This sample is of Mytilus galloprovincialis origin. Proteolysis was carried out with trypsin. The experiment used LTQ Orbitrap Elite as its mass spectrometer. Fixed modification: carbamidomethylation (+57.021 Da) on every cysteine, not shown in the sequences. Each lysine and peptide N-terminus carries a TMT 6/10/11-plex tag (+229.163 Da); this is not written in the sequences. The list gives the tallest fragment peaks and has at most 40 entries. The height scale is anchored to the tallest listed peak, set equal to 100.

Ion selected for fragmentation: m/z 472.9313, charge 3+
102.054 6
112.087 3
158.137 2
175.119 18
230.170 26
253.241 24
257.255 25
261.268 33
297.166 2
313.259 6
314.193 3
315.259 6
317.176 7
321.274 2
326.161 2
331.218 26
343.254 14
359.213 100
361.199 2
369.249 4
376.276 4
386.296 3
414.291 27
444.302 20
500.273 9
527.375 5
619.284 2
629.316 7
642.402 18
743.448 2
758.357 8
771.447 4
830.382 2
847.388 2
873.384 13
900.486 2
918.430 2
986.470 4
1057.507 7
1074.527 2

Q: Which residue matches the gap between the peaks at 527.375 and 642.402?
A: The interval measures 115.027 and matches aspartate (D), residue mass 115.027.

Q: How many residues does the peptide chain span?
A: Peptide length = 9 residues.

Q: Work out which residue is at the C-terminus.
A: Arginine (R)

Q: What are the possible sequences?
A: LAIDEEWRR
Probability: 0.99

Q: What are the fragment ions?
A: 175.119 (y1+ +R), 331.218 (y2+ +R), 1074.527 (y8+), 343.254 (b1+ +L), 414.291 (b2+ +A), 527.375 (b3+ +I), 642.402 (b4+ +D), 771.447 (b5+ +E), 900.486 (b6+ +E), 314.193 (y2-NH3+), 500.273 (y3-NH3+), 629.316 (y4-NH3+), 758.357 (y5-NH3+), 873.384 (y6-NH3+), 986.470 (y7-NH3+), 1057.507 (y8-NH3+), 315.259 (a1+), 386.296 (a2+), 743.448 (a5+), 102.054 (imm E), 112.087 (imm R-NH3), 230.170 (tag ion)

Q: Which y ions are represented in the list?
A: y1, y2 and y8.

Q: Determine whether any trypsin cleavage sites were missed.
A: Missed sites: 1, after R8.